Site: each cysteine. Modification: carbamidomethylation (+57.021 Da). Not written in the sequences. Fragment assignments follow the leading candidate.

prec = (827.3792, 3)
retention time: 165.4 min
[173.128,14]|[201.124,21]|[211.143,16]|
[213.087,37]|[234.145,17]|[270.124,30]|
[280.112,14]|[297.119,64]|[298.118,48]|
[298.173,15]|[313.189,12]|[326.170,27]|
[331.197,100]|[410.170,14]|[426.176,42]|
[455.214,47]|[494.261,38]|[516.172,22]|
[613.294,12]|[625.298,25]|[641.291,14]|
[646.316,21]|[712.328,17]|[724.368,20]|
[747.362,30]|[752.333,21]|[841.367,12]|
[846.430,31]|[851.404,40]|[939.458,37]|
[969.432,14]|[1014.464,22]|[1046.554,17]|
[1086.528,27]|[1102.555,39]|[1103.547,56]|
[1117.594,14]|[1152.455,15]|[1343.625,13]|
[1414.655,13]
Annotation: 331.197 = y3; 298.118 = b2; 455.214 = internal-PDIE; 426.176 = b3; 494.261 = y4; 213.087 = internal-PD; 939.458 = y9; 270.124 = a2; 1086.528 = y10; 326.170 = internal-PDI; 625.298 = y5; 724.368 = y6; 234.145 = y2; 712.328 = internal-PDIEWA; 641.291 = internal-PDIEW; 1414.655 = y13; 1343.625 = y12; 313.189 = y3-H2O
Candidates: {"[Gln->pyro-Glu]-QWQPDIEWAEQFSGAVMYPSK": "99%"}
Elemental formula: C115H158N26O34S; Calculated monoisotopic mass: 2479.1154 Da; Share of listed intensity explained: 52%; Bonds covered: 11 of 20; Precursor neutral mass: 2479.116 Da; Stretches of unproven order: Q1-W2, P4-W8, E10-Q11, S13-A15, S20-K21

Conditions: Organism(s): Mus musculus. Experimental condition: genotype: wild type. Proteolytic enzyme: trypsin. Acquired on Q Exactive Plus with HCD.